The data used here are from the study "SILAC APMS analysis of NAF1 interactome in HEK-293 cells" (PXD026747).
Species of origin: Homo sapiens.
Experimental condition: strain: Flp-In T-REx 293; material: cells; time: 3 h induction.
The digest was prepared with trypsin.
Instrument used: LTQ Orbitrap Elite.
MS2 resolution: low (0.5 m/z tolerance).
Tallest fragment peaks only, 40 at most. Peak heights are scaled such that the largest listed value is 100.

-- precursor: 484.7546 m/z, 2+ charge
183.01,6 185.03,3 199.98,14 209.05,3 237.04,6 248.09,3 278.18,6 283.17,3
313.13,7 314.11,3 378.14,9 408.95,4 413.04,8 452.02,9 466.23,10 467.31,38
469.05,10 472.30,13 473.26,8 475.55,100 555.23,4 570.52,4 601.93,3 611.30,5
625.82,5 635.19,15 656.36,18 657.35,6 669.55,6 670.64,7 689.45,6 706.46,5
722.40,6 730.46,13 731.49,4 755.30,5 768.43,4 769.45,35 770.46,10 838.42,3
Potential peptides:
1. AQLTEQM(ox)K(+4) | tentative
Peaks accounted for: y4 = 555.23, y4++ = 278.18, y5 = 656.36, y6 = 769.45, b2 = 199.98, b3 = 313.13, b2-NH3 = 183.01, precursor-H2O++ = 475.55, y5 13C = 657.35, y6 13C = 770.46